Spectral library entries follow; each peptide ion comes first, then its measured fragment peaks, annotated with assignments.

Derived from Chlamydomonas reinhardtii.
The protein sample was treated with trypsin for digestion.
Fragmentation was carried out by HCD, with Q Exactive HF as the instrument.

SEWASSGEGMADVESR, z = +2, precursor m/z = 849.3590
#1 [120.859] 0.050
#2 [129.101] 0.194
#3 [130.065] 0.068
#4 [132.079] 0.064
#5 [147.112] 0.122
#6 [150.088] 0.049
#7 [150.655] 0.058
#8 [158.091] 0.106 [y1-NH3]
#9 [159.078] 0.068
#10 [159.091] 1.000 [Imm-W]
#11 [163.822] 0.065
#12 [175.119] 0.436 [y1]
#13 [182.547] 0.057
#14 [189.088] 0.057 [a2]
#15 [217.080] 0.094 [b2]
#16 [235.118] 0.065
#17 [244.091] 0.118 [GEG internal]
#18 [244.163] 0.083
#19 [262.149] 0.161 [y2]
#20 [277.116] 0.101
#21 [284.121] 0.136
#22 [331.231] 0.083
#23 [341.215] 0.164
#24 [371.155] 0.087
#25 [372.168] 0.082
#26 [378.208] 0.084
#27 [384.185] 0.078
#28 [403.157] 0.106 [b3]
#29 [406.158] 0.131
#30 [412.180] 0.133
#31 [438.233] 0.090
#32 [490.260] 0.158 [y4]
#33 [519.238] 0.096
#34 [566.237] 0.100
#35 [568.245] 0.164
#36 [573.344] 0.082
#37 [575.245] 0.117
#38 [585.253] 0.105
#39 [735.360] 0.067
#40 [736.355] 0.310
#41 [767.299] 0.084
#42 [805.407] 0.109
#43 [864.378] 0.092 [y8]
#44 [1137.474] 0.098 [y11]
#45 [1224.511] 0.111 [y12]
#46 [1239.641] 0.081
Posterior probability: 99%